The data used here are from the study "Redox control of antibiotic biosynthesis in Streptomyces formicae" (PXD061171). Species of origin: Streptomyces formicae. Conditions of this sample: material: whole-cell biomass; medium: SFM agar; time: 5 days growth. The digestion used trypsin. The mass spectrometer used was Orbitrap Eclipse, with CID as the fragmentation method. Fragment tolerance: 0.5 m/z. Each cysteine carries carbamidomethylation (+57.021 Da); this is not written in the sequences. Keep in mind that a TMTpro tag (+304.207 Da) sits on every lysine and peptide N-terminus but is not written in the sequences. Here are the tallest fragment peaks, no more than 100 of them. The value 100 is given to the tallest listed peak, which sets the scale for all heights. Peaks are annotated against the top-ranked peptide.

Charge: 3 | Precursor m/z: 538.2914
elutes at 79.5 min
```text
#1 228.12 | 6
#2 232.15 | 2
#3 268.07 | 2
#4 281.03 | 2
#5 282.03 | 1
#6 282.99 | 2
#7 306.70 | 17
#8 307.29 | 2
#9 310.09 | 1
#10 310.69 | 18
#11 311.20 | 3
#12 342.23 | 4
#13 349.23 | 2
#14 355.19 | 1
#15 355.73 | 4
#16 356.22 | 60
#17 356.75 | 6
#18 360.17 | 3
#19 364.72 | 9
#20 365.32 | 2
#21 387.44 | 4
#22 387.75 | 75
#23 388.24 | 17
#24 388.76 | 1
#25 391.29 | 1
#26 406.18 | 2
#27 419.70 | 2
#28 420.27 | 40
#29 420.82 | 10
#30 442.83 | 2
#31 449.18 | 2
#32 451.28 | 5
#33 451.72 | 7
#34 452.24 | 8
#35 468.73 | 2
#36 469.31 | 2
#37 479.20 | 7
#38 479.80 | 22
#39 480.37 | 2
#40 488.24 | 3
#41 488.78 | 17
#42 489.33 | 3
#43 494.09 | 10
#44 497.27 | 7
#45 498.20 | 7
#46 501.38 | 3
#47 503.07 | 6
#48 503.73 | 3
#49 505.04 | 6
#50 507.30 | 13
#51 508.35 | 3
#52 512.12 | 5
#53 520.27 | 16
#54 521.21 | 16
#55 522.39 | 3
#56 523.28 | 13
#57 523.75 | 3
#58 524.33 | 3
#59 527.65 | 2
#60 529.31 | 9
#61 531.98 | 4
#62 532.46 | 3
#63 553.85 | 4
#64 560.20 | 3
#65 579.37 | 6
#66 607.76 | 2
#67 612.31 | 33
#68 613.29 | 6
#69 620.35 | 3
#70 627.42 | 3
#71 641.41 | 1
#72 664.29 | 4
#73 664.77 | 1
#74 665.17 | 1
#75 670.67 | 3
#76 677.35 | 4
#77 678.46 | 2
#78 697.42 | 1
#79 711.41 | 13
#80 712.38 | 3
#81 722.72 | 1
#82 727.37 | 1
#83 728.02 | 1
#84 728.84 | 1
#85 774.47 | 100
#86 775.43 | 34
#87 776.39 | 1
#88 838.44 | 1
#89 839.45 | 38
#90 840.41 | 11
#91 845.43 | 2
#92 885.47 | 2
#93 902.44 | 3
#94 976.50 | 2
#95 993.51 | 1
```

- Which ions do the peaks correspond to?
  306.70 b2 2+
310.69 y5 2+
342.23 y3-H2O
356.22 b3 2+
360.17 y3
387.75 y7 2+
420.27 b4 2+
451.72 y8 2+
468.73 b5 2+
497.27 b6 2+
501.38 y9 2+
507.30 y4
508.35 y4 iso1
553.85 b7 2+
612.31 b2
613.29 b2 iso1
620.35 y5
677.35 y6
678.46 y6 iso1
711.41 b3
712.38 b3 iso1
774.47 y7
775.43 y7 iso1
839.45 b4
840.41 b4 iso1
902.44 y8
993.51 b6

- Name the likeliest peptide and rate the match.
  FCVQPGLFQGR (99%)

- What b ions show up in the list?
  b2, b3, b4, b5, b6 and b7.

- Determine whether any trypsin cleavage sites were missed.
  Zero.

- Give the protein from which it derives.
  non-specific serine/threonine protein kinase (KY5_2389c, A0A291Q7F2), residues 807 to 817.

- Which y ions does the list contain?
  y3, y4, y5, y6, y7, y8 and y9.